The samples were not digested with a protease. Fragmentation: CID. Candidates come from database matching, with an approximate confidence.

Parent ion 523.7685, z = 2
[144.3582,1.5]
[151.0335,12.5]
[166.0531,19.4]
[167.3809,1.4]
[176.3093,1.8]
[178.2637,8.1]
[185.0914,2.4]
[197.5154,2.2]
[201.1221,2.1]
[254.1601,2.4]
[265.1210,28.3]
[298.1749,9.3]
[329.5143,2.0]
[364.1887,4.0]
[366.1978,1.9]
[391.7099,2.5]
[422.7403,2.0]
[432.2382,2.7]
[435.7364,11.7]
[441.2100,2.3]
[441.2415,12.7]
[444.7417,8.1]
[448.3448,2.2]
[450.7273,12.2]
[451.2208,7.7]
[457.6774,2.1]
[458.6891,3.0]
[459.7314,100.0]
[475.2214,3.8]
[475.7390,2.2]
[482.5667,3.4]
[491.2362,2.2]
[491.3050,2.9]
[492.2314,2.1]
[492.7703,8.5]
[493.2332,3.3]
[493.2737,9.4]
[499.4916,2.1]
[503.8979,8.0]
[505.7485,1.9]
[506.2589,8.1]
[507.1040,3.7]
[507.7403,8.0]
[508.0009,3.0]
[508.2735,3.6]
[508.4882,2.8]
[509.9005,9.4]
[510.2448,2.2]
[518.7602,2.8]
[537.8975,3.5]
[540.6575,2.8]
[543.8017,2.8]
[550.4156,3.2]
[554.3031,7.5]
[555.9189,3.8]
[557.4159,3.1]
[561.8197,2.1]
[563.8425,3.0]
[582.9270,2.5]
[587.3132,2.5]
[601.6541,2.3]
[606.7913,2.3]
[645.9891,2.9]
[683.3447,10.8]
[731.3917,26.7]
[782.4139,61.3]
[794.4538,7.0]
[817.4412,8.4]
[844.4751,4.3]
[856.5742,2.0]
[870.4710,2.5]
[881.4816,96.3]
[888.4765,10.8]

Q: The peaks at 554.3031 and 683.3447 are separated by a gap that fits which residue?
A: The distance between the peaks is 129.0416, which fits the residue mass of glutamate (E), 129.0426.

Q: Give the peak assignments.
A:
- 166.05: y_1 +M[Oxidation]
- 265.12: y_2 +V
- 364.19: y_3 +V
- 493.23: y_4 +E
- 554.30: b_5
- 683.34: b_6 +E
- 782.41: b_7 +V
- 391.71: b_7^2
- 881.48: b_8 +V
- 441.24: b_8^2
- 201.12: y_2-CH4SO
- 475.22: y_4-H2O
- 432.24: b_8-H2O^2

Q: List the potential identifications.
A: TPRAQEVVM[Oxidation]
Reliability: high

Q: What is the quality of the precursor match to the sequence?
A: The calculated value is m/z 523.7686, and the resulting error is -0.2 ppm.

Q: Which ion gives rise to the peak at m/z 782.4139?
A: The identity of the m/z 782.4139 peak is b_7: the first 7 residues (TPRAQEV), charge 1+.